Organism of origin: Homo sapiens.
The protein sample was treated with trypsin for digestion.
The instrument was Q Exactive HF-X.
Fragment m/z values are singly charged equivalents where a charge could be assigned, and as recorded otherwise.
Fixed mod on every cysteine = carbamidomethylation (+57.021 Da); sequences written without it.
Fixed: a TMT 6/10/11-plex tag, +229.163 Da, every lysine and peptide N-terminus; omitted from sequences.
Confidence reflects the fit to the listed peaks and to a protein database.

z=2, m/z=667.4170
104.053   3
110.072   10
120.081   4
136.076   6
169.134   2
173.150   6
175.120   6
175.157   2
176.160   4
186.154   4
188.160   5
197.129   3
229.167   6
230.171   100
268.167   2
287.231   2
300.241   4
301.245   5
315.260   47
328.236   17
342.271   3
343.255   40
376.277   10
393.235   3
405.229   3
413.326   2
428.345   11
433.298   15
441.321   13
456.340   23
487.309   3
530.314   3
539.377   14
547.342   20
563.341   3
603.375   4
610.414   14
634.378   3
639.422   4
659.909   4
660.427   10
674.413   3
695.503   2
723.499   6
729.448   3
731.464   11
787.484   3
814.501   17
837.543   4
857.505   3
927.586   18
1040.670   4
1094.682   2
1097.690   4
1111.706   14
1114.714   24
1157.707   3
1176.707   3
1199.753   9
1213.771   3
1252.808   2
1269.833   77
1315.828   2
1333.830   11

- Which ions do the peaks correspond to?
  376.277  y1
433.298  y2
547.342  y3
660.427  y4
731.464  y5
343.255  b1
456.340  b2
603.375  b3
674.413  b4
530.314  y3-17
814.501  y6-64
927.586  y7-64
539.377  b3-64
610.414  b4-64
723.499  b5-64
837.543  b6-64
315.260  a1
428.345  a2
1333.830  prec
104.053  imm(M)
230.171  tag ion

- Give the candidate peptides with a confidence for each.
  1. ILM[+15.9949]AINGK, probability 99%